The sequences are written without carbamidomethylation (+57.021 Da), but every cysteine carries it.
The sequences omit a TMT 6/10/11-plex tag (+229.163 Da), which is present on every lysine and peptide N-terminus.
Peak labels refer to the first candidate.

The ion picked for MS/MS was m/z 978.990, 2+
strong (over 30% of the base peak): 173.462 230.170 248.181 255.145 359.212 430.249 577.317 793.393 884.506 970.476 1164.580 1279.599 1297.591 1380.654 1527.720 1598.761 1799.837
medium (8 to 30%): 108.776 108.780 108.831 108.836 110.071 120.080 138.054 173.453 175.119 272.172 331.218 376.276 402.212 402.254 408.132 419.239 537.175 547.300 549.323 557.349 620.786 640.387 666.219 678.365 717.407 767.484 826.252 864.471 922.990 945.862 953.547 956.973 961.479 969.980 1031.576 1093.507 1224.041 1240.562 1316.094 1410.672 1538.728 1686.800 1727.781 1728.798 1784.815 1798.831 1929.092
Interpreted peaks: y1 175.12 | y2 272.17 | y3 419.24 | y4 547.30 | y6 717.41 | y7 864.47 | y10 1164.58 | y11 1279.60 | y12 1380.65 | y13 1527.72 | y14 1598.76 | b1 359.21 | b2 430.25 | b3 577.32 | b4 678.37 | b5 793.39 | b8 1093.51 | b9 1240.56 | b10 1297.59 | b11 1410.67 | b12 1538.73 | y2-NH3 255.15 | y3-NH3 402.21 | y8-NH3 961.48 | a1 331.22 | a2 402.25 | a3 549.32 | precursor-H2O^2+ 969.98 | precursor-NH3^2+ 970.48 | Imm-F 120.08 | tag ion 230.17
Suggested sequence: EAFTDADNFGIQFPR, firm, 99%
PTMs: only the fixed ones
Chemical formula: C86[13C]4H130N21[15N]O27
Calculated mass: 1955.9580 Da
Share of listed intensity explained: 63%
Bond coverage: 12 of 14
Source protein: Phospholipid scramblase 2 (PLSCR2, Q9NRY7)
Residues: 257-271
Measured neutral mass: 1955.965 Da
Order taken from the database: A6-N8

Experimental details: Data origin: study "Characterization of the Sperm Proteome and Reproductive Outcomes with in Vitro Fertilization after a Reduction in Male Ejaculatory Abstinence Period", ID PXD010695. Biological source: Homo sapiens. Sample conditions: material: sperm from semen; clinical group: normal. Cleavage enzyme: trypsin. Data were collected with HCD fragmentation on Orbitrap Fusion.